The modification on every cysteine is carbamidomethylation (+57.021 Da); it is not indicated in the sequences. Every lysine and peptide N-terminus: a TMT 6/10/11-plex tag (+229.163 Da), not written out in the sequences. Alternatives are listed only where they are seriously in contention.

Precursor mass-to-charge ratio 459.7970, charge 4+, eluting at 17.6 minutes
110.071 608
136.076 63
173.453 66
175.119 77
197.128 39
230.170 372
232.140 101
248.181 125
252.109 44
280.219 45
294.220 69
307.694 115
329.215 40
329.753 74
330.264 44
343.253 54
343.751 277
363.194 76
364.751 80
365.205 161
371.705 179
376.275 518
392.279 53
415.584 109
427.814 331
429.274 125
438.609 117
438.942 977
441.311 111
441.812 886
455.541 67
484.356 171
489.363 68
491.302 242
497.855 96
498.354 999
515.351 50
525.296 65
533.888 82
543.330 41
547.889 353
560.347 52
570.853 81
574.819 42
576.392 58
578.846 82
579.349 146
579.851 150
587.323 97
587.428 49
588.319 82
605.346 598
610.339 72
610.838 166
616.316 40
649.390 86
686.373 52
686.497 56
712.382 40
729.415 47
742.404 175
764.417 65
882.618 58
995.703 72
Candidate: KVPVLVHNDK [very strong, 99%]
Modifications: only the fixed ones; Chemical formula: C76[13C]12H149N18[15N]3O20; Calculated mass: 1835.1601 Da; Cleavages seen: 9 of 9; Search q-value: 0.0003; Observed mass: 1835.159 Da; Order not fixed by the main ion series: none
Fragment assignments: y1 at 376.275 | y2 at 491.302 | y3 at 605.346 | y4 at 742.404 | y4++ at 371.705 | b1 at 587.428 | b1++ at 294.220 | b2 at 686.497 | b2++ at 343.751 | b3++ at 392.279 | b4 at 882.618 | b4++ at 441.812 | b5 at 995.703 | b5++ at 498.354 | b6++ at 547.889 | y3-NH3 at 588.319 | y4-NH3++ at 363.194 | parent-NH3++++ at 455.541 | VP internal at 197.128 | HN internal at 252.109 | immonium H at 110.071 | tag ion at 230.170

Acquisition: The sample material stems from Arabidopsis thaliana. Sample details: material: seedling. The digesting enzyme was trypsin. Tandem mass spectra were obtained on Q Exactive by means of HCD fragmentation.